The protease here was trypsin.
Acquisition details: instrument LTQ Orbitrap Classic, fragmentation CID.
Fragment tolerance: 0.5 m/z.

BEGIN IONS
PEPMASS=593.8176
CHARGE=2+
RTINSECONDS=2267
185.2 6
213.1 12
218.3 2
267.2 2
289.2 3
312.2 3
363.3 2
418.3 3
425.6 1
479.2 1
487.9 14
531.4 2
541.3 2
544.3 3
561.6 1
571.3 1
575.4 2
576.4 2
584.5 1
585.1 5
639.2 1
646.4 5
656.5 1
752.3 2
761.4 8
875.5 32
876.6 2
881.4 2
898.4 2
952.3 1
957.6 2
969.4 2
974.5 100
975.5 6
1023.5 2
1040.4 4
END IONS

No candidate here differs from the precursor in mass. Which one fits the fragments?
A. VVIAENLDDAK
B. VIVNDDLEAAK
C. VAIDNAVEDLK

B: VIVNDDLEAAK. Number of matched b and y ions: 7 for A, 17 for B and 3 for C.

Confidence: almost certain
Ions assigned: 974.5 -> y9, 875.5 -> y8, 487.9 -> y9++, 213.1 -> b2, 761.4 -> y7, 185.2 -> a2, 975.5 -> y9 iso1, 646.4 -> y6, 1040.4 -> b10, 418.3 -> y4, 312.2 -> b3, 289.2 -> y3, 544.3 -> y10++, 541.3 -> b5, 957.6 -> y9-NH3, 898.4 -> b8, 1023.5 -> b10-NH3, 876.6 -> y8 iso1